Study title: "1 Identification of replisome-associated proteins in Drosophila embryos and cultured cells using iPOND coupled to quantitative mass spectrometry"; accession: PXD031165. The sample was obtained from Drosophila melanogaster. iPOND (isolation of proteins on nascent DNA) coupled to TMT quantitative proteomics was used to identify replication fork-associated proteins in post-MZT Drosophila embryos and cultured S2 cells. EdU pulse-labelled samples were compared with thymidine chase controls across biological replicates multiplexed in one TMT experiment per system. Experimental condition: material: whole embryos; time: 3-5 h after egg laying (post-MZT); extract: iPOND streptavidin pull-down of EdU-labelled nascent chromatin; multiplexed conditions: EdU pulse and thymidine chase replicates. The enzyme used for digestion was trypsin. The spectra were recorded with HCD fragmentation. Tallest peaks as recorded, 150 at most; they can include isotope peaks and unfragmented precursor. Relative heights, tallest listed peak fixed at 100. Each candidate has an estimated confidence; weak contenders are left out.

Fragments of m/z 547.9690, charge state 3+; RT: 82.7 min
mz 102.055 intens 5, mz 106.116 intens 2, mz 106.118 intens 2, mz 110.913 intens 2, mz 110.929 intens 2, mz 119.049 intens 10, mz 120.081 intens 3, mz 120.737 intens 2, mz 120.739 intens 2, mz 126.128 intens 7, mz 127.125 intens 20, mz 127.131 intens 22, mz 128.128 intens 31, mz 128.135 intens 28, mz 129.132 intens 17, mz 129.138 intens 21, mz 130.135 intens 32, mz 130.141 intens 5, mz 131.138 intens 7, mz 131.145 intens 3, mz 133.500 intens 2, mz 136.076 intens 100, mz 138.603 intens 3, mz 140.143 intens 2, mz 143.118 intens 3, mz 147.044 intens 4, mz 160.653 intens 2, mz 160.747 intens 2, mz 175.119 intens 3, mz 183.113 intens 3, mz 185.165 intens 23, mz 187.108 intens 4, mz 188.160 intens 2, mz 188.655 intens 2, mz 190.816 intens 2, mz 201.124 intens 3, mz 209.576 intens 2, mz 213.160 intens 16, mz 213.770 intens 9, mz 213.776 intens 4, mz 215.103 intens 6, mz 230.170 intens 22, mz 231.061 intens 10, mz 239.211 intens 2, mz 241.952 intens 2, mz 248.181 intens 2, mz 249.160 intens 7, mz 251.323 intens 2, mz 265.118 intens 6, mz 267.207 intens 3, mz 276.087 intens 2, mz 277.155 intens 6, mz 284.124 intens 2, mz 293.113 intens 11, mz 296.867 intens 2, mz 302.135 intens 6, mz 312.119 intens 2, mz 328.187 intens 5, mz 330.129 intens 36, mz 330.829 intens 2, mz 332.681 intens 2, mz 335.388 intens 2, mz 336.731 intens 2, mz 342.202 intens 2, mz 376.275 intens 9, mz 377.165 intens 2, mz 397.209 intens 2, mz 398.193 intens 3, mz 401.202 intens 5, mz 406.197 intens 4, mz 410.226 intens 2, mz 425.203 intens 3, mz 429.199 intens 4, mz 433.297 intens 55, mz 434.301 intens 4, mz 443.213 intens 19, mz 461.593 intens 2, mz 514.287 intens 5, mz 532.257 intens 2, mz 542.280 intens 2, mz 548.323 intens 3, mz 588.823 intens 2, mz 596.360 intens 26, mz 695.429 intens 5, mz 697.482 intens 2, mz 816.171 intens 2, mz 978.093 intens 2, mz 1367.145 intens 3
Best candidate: LVDDVIYEVYGK[+229.1629]
Probability: 99%
Chemical formula: C74[13C]4H121N14[15N]O23 | Monoisotopic mass: 1640.8864 Da | Bonds covered: 8 of 11 | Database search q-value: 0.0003
Matched peaks: imm. E (102.055), reporter ion (126.128), reporter ion (127.125), reporter ion (127.131), reporter ion (128.128), reporter ion (128.135), reporter ion (129.132), reporter ion (129.138), reporter ion (130.135), reporter ion (130.141), reporter ion (131.138), reporter ion (131.145), imm. Y (136.076), a2 (185.165), int VD-CO (187.108), b2 (213.160), int VD (215.103), intact tag (230.170), int DD (231.061), int IY-CO (249.160), int YE-CO (265.118), int IY (277.155), int YE (293.113), b3 (328.187), int VDD (330.129), y1 (376.275), int IYE (406.197), b4-H2O (425.203), int VDDV (429.199), y2 (433.297), y2+i (434.301), b4 (443.213), a5 (514.287), b5 (542.280), y3 (596.360), y4 (695.429)